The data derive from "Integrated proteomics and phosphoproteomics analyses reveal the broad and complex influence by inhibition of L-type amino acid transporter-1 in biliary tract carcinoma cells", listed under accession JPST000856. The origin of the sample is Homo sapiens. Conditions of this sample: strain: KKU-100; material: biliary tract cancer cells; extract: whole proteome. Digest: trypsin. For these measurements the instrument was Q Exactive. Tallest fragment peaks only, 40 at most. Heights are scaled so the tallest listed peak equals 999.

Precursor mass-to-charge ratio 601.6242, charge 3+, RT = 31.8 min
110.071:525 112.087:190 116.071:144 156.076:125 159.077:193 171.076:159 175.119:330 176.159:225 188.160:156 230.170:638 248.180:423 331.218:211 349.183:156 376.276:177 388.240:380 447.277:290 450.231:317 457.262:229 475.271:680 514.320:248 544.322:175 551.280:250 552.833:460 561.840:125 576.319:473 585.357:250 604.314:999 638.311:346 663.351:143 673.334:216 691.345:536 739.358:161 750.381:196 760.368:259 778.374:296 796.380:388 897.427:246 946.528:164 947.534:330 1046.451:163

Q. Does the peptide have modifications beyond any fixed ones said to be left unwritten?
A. Yes, record a TMT 6/10/11-plex tag on the N-terminus.

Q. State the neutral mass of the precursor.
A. The neutral mass is 1801.851 Da, from (m/z − 1.00728) × 3.

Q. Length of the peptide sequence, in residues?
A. 16 residues long.

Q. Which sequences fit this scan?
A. (tmt)-TGSESSQTGTSTTSSR
Posterior probability: 99%

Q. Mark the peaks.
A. 112.087 Imm-R-NH3 | 159.077 int. TG | 175.119 y1 | 230.170 tag ion | 331.218 b1 | 349.183 y3 | 388.240 b2 | 447.277 a3 | 450.231 y4 | 457.262 b3-H2O | 475.271 b3 | 551.280 y5 | 576.319 a4 | 604.314 b4 | 638.311 y6 | 663.351 a5 | 673.334 b5-H2O | 691.345 b5 | 739.358 y7 | 750.381 a6 | 760.368 b6-H2O | 778.374 b6 | 796.380 y8 | 897.427 y9

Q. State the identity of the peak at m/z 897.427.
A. The ion at m/z 897.427 is y9, corresponding to the last 9 residues (TGTSTTSSR), charge 1+.

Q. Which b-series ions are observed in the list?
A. b1, b2, b3, b4, b5 and b6.